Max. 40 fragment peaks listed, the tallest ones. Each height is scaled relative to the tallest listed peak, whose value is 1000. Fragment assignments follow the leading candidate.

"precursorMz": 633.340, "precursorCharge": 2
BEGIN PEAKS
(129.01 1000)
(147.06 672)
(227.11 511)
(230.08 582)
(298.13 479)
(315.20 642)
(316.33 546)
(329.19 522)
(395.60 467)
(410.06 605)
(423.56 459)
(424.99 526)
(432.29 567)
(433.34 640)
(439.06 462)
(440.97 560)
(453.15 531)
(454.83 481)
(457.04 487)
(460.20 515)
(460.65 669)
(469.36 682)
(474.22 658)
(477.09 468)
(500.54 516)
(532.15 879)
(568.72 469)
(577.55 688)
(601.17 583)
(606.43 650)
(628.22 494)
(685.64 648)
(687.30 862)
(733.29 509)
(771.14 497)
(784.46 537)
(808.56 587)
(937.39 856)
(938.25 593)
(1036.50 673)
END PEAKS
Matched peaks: 147.06 [y1], 230.08 [b2], 329.19 [b3], 432.29 [y4], 469.36 [y8^2+], 733.29 [b6], 808.56 [y7], 937.39 [y8], 938.25 [y8 iso1], 1036.50 [y9]
Leading candidate: TKVEFQTVEGK
Match probability: 99%
Mods: none
Elemental formula: C56H92N14O19
Intensity explained: 26%
Cleavages seen: 6 of 10
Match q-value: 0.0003
Observed mass: 1264.665 Da
Residues whose order the peaks leave open: T1-K2, F5-Q6, V8-G10

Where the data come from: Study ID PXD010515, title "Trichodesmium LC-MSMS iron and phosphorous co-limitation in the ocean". The origin of the sample is Trichodesmium erythraeum IMS101. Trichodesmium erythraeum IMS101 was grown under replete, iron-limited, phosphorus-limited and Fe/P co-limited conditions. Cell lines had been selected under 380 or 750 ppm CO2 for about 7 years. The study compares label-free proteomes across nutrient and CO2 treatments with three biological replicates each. Sample conditions: strain: IMS101. The digestion used trypsin. The instrument was Orbitrap Fusion. Fragment tolerance: 0.5 m/z.